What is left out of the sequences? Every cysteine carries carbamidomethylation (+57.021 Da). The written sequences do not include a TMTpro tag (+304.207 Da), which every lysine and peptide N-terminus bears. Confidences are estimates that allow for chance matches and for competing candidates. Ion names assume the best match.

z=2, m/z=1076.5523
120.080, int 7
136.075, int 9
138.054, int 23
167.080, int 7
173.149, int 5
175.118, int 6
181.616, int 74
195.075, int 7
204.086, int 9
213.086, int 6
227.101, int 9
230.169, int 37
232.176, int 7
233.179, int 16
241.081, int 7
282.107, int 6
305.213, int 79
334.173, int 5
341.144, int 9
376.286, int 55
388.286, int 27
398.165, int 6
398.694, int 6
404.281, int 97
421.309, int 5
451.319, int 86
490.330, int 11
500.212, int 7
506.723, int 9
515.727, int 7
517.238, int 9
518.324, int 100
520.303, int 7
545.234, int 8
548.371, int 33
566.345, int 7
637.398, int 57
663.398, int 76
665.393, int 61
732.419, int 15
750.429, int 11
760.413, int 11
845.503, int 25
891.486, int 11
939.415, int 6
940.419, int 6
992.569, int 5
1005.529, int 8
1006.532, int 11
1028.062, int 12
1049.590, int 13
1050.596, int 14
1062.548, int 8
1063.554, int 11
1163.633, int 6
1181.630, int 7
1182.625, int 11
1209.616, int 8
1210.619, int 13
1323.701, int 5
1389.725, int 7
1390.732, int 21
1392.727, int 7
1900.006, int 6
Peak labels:
mz,ion
451.319,y1 +K
566.345,y2 +D
663.398,y3 +P
404.281,b1 +V
518.324,b2 +N
665.393,b3 +F
891.486,b5 +PE
1005.529,b6 +N
1062.548,b7 +G
1209.616,b8 +F
732.419,y4-H3PO4
845.503,y5-H3PO4
992.569,y6-H3PO4
1049.590,y7-H3PO4
1163.633,y8-H3PO4
1389.725,y10-H3PO4
376.286,a1
490.330,a2
637.398,a3
1181.630,a8
213.086,int PD
227.101,int PE
341.144,int PEN
398.165,int PENG
545.234,int PENGF
120.080,imm(F)
305.213,whole tag
1050.596,y7-H3PO4 iso1
1063.554,b7 iso1
1182.625,a8 iso1
Proposed peptide: VNFPENGFLS(ph)PDK
Match probability: 99%
PTMs: phosphorylation on S10; Calculated monoisotopic mass: 2151.0899 Da; Intensity explained: 65%; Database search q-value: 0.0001; Source protein: DnaJ homolog subfamily A member 1 (DNAJA1, P31689); Organism: Homo sapiens; Observed mass: 2151.090 Da; Order not fixed by the main ion series: P4-E5, L9-S10

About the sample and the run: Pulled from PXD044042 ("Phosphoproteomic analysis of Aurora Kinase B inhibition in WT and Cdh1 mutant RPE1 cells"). Organism: Homo sapiens. The sample: strain: RPE1; material: cells; tmt mix: wild type and Cdh1 mutant, barasertib and untreated. Peptides were generated by digestion with trypsin. MS/MS on Orbitrap Eclipse, fragmentation by HCD.